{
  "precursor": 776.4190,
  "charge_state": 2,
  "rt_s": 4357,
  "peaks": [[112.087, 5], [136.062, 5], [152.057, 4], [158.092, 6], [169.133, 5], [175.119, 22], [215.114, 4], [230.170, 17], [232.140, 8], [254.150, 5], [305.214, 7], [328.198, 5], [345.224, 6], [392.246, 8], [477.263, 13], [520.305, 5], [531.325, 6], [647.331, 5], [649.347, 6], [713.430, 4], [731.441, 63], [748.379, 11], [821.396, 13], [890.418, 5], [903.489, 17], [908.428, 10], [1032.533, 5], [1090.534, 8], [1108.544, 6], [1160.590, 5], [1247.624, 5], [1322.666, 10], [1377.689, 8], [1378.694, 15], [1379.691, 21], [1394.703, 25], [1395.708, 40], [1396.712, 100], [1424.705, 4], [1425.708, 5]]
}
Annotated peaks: 175.119 [y1] | 232.140 [y2] | 345.224 [y3] | 531.325 [y5] | 731.441 [y7] | 903.489 [y9] | 1032.533 [y10] | 1160.590 [y11] | 392.246 [b1] | 520.305 [b2] | 649.347 [b3] | 821.396 [b5] | 908.428 [b6] | 1108.544 [b8] | 158.092 [y1-NH3] | 215.114 [y2-NH3] | 328.198 [y3-NH3] | 713.430 [y7-H2O] | 890.418 [b6-H2O] | 1090.534 [b8-H2O] | 112.087 [imm. R-NH3] | 305.214 [cleaved tag]
Proposed peptide: [+304.2071]-SQEGDSISVIGR (0.99)
Formula: C58[13C]7H111N17[15N]2O24; Share of listed intensity explained: 43%; Bond coverage: 10 of 11; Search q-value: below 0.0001; From protein: Carboxypeptidase D (CPD, O75976); Position in protein: 614-625; Protein's organism: Homo sapiens; Neutral mass: 1550.823 Da; Order taken from the database: G4-D5

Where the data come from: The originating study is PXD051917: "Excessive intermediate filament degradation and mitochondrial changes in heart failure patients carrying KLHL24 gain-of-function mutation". Taxonomy: Homo sapiens. Proteolytic enzyme: trypsin. Fragmentation: HCD; instrument: Orbitrap Exploris 480.